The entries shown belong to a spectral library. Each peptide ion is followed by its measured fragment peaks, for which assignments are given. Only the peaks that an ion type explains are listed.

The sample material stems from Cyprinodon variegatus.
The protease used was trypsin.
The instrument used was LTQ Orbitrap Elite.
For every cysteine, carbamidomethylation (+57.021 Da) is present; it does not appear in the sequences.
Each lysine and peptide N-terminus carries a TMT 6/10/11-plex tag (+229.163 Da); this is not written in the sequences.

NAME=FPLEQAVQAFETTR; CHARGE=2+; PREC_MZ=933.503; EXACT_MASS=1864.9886
120.081   59 "F immonium"
175.119   120 "y1"
230.170   1000 "tag ion"
299.172   47 "int(QAV)"
329.145   31 "int(EQA)"
340.186   82 "int(PLE)"
349.244   258 "a1"
360.187   55 "y3-NH3"
377.215   53 "y3"
377.238   239 "b1"
468.244   123 "int(PLEQ)"
539.282   104 "int(PLEQA)"
587.374   61 "b3"
638.349   29 "int(PLEQAV)"
716.418   69 "b4"
724.357   44 "y6"
844.477   62 "b5"
852.416   55 "y7"
915.513   52 "b6"
951.483   49 "y8"
1022.521   81 "y9"
1150.571   60 "y10"
1392.716   64 "y12"
1489.747   127 "y13"
Probability correct: 0.99

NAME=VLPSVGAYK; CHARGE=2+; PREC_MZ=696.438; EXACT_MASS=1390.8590
136.076   19 "Y immonium"
230.170   1000 "tag ion"
266.151   27 "int(PSV-H2O)"
280.166   13 "int(LPS-H2O)"
284.160   17 "int(PSV)"
298.176   23 "int(LPS)"
301.244   522 "a1"
315.166   14 "int(SVGA)"
329.239   769 "b1"
341.182   41 "int(PSVG)"
376.276   198 "y1"
412.219   30 "int(PSVGA)"
414.328   83 "a2"
442.323   394 "b2"
539.340   176 "y2"
539.375   14 "b3"
575.280   18 "int(PSVGAY)"
598.415   30 "a4"
610.376   75 "y3"
626.407   74 "b4"
667.397   275 "y4"
725.475   28 "b5"
766.465   103 "y5"
782.498   36 "b6"
853.492   126 "y6"
950.551   422 "y7"
1063.636   90 "y8"
1391.865   139 "p"
Probability correct: 0.99

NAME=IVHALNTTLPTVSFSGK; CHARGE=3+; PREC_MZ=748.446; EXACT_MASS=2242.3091
110.071   224 "H immonium"
171.113   169 "int(PT-CO)"
181.098   53 "int(PT-H2O)"
199.108   58 "int(PT)"
230.170   502 "tag ion"
315.259   56 "a1"
343.255   68 "b1"
376.276   272 "y1"
382.255   80 "b5(2+)"
433.297   130 "y2"
442.323   255 "b2"
480.797   87 "b7-H2O(2+)"
489.800   51 "b7(2+)"
520.329   271 "y3"
531.318   54 "b8-H2O(2+)"
551.388   56 "a3"
579.382   1000 "b3"
650.418   631 "b4"
667.397   129 "y4"
754.431   251 "y5"
763.502   133 "b5"
877.550   459 "b6"
1051.598   215 "y8"
1079.635   76 "b8"
Probability correct: 0.99

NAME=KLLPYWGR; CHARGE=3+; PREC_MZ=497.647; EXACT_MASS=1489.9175
112.087   63 "R-NH3 immonium"
158.093   141 "y1-NH3"
175.119   322 "y1"
230.170   822 "tag ion"
232.140   78 "y2"
294.217   370 "b1(2+)"
418.219   122 "y3"
581.281   92 "y4"
661.308   73 "y5-NH3"
678.336   844 "y5"
700.511   656 "b2"
785.603   437 "a3"
791.418   99 "y6"
813.597   1000 "b3"
904.507   87 "y7"
1490.917   340 "p"
Probability correct: 0.99

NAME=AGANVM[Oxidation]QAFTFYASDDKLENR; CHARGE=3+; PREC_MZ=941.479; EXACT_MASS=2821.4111
101.071   126 "Q immonium"
120.081   323 "F immonium"
136.076   112 "Y immonium"
175.119   183 "y1"
230.170   919 "tag ion"
272.135   78 "y2-NH3"
273.212   183 "a1"
289.162   229 "y2"
301.207   148 "b1"
358.229   153 "b2"
401.271   137 "a3"
429.265   219 "b3"
502.290   101 "y6(2+)"
515.313   185 "a4"
543.309   1000 "b4"
614.383   716 "a5"
642.377   844 "b5"
725.415   218 "b6-CH4SO"
789.413   326 "b6"
853.472   195 "b7-CH4SO"
888.546   282 "y5"
917.468   85 "b7"
924.511   197 "b8-CH4SO"
953.475   86 "y14(2+)"
988.505   111 "b8"
1003.573   258 "y6"
1205.626   132 "y8"
1276.667   286 "y9"
1422.693   108 "y10-NH3"
1439.719   131 "y10"
1440.734   202 "y10 isotope"
1670.804   86 "y12-NH3"
1687.833   227 "y12"
1834.896   140 "y13"
Probability correct: 0.99